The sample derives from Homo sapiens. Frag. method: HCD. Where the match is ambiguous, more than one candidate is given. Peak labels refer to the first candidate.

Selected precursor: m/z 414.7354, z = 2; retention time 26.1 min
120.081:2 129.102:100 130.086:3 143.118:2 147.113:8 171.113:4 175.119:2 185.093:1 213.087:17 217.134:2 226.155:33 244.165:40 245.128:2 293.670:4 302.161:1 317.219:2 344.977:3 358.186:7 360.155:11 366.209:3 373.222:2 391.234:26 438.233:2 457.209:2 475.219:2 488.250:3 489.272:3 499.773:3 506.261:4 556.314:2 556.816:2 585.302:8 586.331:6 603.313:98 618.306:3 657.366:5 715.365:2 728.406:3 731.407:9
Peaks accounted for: y1-18 = 129.102; y5 = 603.313; y2 = 244.165; b2 = 226.155; y3 = 391.234; PD internal = 213.087; PDF internal = 360.155; y6 = 731.407; y1 = 147.113; b5 = 585.302; y4 = 506.261; y6(2+) = 366.209; y4-18 = 488.250; y1-17 = 130.086; Imm-F = 120.081; b4 = 438.233; PDFP internal = 457.209; y3-18 = 373.222; FP-28 internal = 217.134; FP internal = 245.128; PD-28 internal = 185.093; y5(2+) = 302.161
Putative peptide: PKPDFPK
Conf.: 95%
Lower-ranked matches: n/a
Molecular formula: C40H61N9O10; Calculated mass: 827.4541 Da; Error: +2.5 ppm; Species: Homo sapiens; Observed mass: 827.456 Da